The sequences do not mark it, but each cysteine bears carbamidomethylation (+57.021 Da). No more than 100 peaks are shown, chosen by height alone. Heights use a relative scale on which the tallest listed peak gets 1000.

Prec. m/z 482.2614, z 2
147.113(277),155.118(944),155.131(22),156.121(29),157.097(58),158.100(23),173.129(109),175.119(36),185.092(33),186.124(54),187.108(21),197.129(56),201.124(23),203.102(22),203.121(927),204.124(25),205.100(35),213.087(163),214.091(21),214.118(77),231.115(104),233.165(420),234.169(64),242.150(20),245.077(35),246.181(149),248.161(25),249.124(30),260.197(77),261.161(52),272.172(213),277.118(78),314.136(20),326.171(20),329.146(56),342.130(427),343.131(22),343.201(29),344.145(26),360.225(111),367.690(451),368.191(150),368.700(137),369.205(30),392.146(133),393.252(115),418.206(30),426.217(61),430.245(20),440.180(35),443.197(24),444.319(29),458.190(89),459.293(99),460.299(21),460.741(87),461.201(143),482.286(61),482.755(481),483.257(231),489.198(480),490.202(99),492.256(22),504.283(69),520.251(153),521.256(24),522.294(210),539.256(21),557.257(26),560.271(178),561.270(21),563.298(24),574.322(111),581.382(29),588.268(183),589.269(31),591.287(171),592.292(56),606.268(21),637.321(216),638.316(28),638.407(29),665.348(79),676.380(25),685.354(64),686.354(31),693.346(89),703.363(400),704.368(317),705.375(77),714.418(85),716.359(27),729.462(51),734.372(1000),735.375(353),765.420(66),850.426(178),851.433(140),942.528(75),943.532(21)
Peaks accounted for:
147.113  y1
233.165  a2
234.169  a2 13C
246.181  y2
261.161  b2
343.201  y3-NH3
360.225  y3
459.293  y4
460.299  y4 13C
574.322  y5
685.354  y6-H2O
686.354  y6-H2O 13C
703.363  y6
704.368  y6 13C
705.375  y6 13C2
850.426  y7
851.433  y7 13C
Likeliest peptide: LFEDVNVK
P(correct): 0.99
Also possible: -
Mods: none
Molecular formula: C44H70N10O14
Mass error: +1.0 ppm
Intensity explained: 20%
Cleavages seen: 7 of 7
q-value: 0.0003
Precursor neutral mass: 962.508 Da
Further peaks fit a co-eluting peptide: VMPDEFVK (2+, m/z 482.74): b2 231.115, y3 393.252, b4 443.197, y4 522.294, y5 637.321, y6 734.372

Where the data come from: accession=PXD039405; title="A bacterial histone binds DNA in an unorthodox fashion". Conditions of this sample: organism: Bdellovibrio bacteriovorus; material: cells; extract: whole cell extract; method: Q Exactive, HCD, 120 min gradient. The protease used was trypsin. Fragmented by HCD.